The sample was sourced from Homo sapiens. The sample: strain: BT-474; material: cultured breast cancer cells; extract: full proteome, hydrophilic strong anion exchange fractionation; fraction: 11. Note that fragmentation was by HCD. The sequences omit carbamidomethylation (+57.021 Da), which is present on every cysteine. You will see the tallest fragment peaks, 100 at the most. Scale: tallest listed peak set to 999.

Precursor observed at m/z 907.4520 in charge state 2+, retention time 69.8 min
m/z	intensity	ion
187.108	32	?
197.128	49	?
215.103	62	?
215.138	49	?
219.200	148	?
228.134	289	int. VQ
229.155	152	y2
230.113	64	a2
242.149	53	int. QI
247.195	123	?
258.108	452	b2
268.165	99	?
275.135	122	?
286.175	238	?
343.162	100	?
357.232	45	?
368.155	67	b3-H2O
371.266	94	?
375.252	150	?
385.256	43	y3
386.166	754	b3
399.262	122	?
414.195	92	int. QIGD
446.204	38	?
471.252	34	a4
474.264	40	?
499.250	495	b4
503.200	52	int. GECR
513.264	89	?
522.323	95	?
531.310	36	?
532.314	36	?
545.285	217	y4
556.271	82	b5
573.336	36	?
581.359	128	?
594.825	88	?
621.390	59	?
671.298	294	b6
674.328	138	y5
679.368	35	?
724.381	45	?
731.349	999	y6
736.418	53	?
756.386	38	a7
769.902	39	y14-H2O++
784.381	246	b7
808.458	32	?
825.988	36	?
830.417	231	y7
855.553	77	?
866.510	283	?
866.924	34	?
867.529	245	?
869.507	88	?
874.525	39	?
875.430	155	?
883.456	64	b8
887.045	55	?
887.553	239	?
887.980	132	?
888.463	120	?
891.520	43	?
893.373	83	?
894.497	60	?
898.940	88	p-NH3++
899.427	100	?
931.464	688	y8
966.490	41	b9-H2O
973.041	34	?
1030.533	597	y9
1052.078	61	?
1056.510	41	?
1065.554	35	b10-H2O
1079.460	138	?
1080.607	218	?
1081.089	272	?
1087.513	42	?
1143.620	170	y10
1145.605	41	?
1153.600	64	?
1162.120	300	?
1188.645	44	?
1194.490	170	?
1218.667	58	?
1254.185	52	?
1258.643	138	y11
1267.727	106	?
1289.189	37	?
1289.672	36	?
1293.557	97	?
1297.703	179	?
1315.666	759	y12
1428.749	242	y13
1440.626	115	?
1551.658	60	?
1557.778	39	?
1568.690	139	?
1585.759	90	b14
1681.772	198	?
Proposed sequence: [Carbamyl]-DVQIGDIVTVGECRPL
Confidence: 90%
PTMs: carbamylation on the N-terminus | Chemical formula: C76H128N22O27S | Mass error: -8.0 ppm | Explained intensity: 54% | Protein: Small ribosomal subunit protein uS17 (RPS11, P62280) | Stretches of unproven order: D1-V2, P15-L16